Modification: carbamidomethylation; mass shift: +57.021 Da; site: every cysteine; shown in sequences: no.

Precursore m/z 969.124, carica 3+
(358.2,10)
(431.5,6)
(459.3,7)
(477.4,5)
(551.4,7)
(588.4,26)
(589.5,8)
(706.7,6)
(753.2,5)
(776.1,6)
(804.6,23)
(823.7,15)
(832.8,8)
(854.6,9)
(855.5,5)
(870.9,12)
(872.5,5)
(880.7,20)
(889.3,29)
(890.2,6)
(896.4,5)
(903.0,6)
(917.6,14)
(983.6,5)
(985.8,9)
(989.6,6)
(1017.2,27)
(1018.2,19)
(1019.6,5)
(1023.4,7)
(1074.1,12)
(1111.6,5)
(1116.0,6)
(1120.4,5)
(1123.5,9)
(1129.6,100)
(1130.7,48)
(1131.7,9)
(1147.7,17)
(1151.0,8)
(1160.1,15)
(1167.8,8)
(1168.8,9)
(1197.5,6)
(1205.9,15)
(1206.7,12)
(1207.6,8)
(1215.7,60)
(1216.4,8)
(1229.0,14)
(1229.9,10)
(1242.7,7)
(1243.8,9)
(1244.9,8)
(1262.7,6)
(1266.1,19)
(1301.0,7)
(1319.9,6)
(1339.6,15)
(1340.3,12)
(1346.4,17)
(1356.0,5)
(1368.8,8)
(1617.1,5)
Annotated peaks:
- 358.2: b3-H2O
- 477.4: b4
- 588.4: y5
- 589.5: y5 isotope
- 776.1: b13++
- 804.6: y7
- 823.7: b14-H2O++
- 832.8: b14++
- 889.3: b15++
- 917.6: y8
- 1023.4: y17++
- 1111.6: y10-H2O
- 1123.5: y19++
- 1129.6: y10
- 1130.7: y10 isotope
- 1242.7: y11
- 1266.1: y22++
- 1339.6: y23++
- 1356.0: y12
- 1617.1: y14
Best match: EVFTPSSIFQDNFLIPDISEPGTWK with a calcium ion in place of two protons (+37.947 Da); the site is not settled
Match probability: 0.90
Runners-up: none found
Neutral mass: 2904.350 Da

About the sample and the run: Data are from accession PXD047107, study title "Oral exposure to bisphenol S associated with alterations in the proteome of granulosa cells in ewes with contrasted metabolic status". Material from Ovis aries was analysed. The sample: strain: Ile-de-France; material: granulosa cells from preovulatory follicles; fraction: gel band 1. The digesting enzyme was trypsin. MS instrument: LTQ Orbitrap Velos. The fragment scans are low resolution (about ±0.5 m/z).